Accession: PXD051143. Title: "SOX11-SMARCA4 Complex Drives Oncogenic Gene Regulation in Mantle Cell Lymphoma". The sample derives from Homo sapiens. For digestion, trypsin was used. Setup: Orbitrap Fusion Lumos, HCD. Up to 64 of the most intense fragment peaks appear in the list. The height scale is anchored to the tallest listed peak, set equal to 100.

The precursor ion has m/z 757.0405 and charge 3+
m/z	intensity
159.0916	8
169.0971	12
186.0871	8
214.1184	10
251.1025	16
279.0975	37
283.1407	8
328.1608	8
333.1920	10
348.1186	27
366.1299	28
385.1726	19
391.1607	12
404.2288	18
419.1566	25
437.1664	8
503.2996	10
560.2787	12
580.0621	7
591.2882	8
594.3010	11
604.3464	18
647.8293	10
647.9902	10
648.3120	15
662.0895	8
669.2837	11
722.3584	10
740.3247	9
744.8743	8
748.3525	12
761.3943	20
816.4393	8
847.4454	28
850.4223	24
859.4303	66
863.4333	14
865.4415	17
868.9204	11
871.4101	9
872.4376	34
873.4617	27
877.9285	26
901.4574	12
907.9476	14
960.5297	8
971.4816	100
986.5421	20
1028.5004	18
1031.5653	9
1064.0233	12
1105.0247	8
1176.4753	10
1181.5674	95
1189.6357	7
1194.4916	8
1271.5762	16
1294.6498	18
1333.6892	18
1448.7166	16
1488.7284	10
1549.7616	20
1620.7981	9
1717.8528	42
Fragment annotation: 214.1184 [b(3)], 283.1407 [internal ANP], 328.1608 [b(4)], 591.2882 [y(10)++], 594.3010 [y(5)], 647.8293 [y(11)++], 648.3120 [internal PDLQGH], 722.3584 [y(6)], 744.8743 [y(13)++], 850.4223 [y(7)], 865.4415 [y(15)++], 971.4816 [y(17)++], 1028.5004 [y(18)++], 1064.0233 [y(19)++], 1181.5674 [y(10)], 1294.6498 [y(11)], 1488.7284 [y(13)]
Match: AAANPDLQGHLPSFQQSAFNR [0.99]
Modifications: none | Mass error: -1.7 ppm | Matched intensity: 33% | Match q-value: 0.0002